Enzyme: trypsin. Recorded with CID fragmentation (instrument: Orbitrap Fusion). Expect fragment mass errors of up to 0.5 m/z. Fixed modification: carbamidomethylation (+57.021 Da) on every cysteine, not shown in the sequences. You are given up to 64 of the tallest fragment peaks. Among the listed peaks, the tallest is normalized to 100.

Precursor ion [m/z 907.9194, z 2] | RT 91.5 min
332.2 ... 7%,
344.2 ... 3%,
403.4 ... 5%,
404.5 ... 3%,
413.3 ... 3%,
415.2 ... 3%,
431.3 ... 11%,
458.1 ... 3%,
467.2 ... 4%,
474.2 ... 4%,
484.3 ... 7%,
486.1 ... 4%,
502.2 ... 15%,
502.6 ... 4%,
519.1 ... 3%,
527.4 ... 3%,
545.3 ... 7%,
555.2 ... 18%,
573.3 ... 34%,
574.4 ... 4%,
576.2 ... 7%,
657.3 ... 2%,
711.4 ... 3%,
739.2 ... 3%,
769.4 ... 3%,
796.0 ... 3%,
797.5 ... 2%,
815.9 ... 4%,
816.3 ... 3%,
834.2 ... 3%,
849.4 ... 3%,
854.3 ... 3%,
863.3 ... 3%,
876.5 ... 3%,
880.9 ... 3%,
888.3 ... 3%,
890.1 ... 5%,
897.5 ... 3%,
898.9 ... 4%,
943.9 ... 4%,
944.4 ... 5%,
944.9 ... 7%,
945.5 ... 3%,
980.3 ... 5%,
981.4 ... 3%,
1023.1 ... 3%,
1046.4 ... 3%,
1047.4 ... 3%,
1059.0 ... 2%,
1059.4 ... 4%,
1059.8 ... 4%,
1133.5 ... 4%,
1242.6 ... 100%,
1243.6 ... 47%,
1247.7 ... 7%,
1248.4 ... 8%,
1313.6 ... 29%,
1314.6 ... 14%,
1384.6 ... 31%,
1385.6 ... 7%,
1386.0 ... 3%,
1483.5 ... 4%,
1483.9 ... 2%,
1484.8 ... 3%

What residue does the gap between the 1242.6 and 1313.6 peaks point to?
The gap equals 71.0 and corresponds to alanine (A), which has a residue mass of 71.0.

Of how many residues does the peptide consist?
17 residues.

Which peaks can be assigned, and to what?
332.2: b3; 413.3: b4-H2O; 431.3: b4; 484.3: b5-H2O; 502.2: b5 or y5-NH3; 519.1: y5; 545.3: a6; 555.2: b6-H2O; 573.3: b6; 574.4: b6 13C; 576.2: y6; 657.3: y12²⁺; 739.2: y7; 769.4: b8; 815.9: y15²⁺; 898.9: precursor-H2O²⁺; 1046.4: y9; 1242.6: y11; 1243.6: y11 13C; 1313.6: y12; 1314.6: y12 13C; 1384.6: y13; 1385.6: y13 13C

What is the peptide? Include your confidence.
SPFVAAPVCFYGDDAAK
Estimated confidence: 99%

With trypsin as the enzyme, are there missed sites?
There are none.

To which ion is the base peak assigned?
mz=1242.6; ion=y11; description=the last 11 residues (PVCFYGDDAAK), charge 1+

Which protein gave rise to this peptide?
Acetoacetate--CoA ligase (AB1Y20_007478, A0AB34IV47), residues 519 to 535.

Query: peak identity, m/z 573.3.
m/z 573.3 represents b6, namely the first 6 residues (SPFVAA), charge 1+.